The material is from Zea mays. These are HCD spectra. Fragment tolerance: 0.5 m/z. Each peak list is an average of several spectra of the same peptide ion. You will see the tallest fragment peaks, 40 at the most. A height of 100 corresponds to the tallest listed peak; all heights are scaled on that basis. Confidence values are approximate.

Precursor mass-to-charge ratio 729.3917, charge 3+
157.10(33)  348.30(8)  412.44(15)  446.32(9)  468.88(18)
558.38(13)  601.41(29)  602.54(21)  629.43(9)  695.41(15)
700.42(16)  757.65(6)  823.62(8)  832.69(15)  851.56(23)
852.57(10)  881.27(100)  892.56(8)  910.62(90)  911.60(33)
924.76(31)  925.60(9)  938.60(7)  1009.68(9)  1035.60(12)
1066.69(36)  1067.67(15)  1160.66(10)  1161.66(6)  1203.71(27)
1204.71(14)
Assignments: 601.41 y5, 700.42 y6, 910.62 y8, 1009.68 y9, 1066.69 y10, 1203.71 y11, 832.69 y15^2+, 881.27 y16^2+, 924.76 y17^2+, 446.32 y4-18, 892.56 y8-18, 823.62 y15-18^2+, 1160.66 b11-17, 911.60 y8 isotope, 1067.67 y10 isotope, 1161.66 b11-17 isotope, 1204.71 y11 isotope
Best hit: QLPSPFEALHGVPLVHESTK, probability 90%
Mods: none; Calculated monoisotopic mass: 2185.1532 Da; Backbone bonds with an ion: 9 of 19